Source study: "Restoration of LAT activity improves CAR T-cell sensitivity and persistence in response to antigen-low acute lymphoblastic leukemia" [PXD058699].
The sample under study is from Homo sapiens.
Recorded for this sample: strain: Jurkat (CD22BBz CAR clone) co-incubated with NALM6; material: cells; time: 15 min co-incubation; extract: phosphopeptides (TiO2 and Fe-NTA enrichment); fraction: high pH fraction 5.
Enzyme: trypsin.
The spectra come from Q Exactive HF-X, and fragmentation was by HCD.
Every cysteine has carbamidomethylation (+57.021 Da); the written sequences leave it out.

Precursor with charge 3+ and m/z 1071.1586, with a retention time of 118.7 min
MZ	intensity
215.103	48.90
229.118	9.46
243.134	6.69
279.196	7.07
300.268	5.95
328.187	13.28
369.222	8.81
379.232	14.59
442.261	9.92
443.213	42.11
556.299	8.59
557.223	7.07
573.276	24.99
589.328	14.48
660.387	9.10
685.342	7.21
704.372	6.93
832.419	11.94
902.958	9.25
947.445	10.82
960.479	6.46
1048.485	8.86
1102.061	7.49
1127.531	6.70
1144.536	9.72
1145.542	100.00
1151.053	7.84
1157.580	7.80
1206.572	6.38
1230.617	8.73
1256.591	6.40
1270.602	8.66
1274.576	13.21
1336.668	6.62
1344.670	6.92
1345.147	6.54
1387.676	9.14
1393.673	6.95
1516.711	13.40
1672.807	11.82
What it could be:
  DVLDIEQFS(+79.97)T(+79.97)VK(+4.03)GVELEPTDQDFYQK(+4.03), probability 0.99
Monoisotopic mass: 3210.4539 Da | Mass error: +0.0 ppm | Intensity explained: 76% | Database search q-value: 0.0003 | Protein match: G protein-coupled receptor kinase 6 (GRK6, P43250) | Species: Homo sapiens | Neutral mass: 3210.454 Da | Residues the ladder does not order: D1-V2, Q7-F8, S9-V11, G13-V14, Q21-D22, Q25-K26
Peaks accounted for: b2+ at 215.103 | int(LD) at 229.118 | int(IE) at 243.134 | y2+ at 279.196 | b3+ at 328.187 | y3+ at 442.261 | b4+ at 443.213 | b5+ at 556.299 | int(PTDQD) at 557.223 | y9++ at 573.276 | y4+ at 589.328 | b6+ at 685.342 | y6+ at 832.419 | y15++ at 902.958 | y7+ at 947.445 | b8+ at 960.479 | y8+ at 1048.485 | y9-H2O+ at 1127.531 | y9+ at 1145.542 | y19-H3PO4++ at 1151.053 | y10+ at 1274.576 | y11+ at 1387.676 | y12+ at 1516.711 | y14+ at 1672.807